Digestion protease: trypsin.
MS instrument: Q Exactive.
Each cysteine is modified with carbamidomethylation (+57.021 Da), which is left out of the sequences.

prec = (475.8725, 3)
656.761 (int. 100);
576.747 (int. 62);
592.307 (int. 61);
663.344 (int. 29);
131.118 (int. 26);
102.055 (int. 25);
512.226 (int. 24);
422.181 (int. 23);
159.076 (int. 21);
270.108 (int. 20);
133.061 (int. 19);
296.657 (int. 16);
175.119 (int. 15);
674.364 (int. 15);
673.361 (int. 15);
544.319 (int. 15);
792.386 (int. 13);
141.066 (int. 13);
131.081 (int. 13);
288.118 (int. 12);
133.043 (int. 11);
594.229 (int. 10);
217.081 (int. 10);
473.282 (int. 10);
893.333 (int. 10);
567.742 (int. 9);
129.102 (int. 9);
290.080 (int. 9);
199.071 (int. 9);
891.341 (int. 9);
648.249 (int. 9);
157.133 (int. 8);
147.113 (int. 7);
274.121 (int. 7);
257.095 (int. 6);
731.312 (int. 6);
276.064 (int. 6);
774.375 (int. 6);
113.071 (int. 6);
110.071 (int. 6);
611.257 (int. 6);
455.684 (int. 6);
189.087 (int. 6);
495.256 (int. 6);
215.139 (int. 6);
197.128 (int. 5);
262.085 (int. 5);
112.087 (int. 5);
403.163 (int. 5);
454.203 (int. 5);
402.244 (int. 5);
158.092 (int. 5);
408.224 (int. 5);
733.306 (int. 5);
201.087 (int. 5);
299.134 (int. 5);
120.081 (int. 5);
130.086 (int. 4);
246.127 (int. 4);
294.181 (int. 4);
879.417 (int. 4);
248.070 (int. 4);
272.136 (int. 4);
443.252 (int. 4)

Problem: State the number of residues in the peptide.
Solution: 11 residues in total.

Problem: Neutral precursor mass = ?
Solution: In daltons, 1424.596, from (m/z − 1.00728) × 3.

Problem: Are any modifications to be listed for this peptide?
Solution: No, there is none to report.

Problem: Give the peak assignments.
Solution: y1 175.119; y3 422.181; y5 594.229; y7^2 455.684; y8^2 512.226; y9^2 576.747; y10^2 656.761; b2 274.121; b3 403.163; y1-NH3 158.092; y6-NH3 733.306; y7-NH3 893.333; y9-H2O^2 567.742; y10-NH3^2 648.249; a2 246.127; E immonium 102.055; R-NH3 immonium 112.087; C(cam) immonium 133.043

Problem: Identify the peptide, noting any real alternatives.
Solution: LCELCRGDCSR
Reliability: confident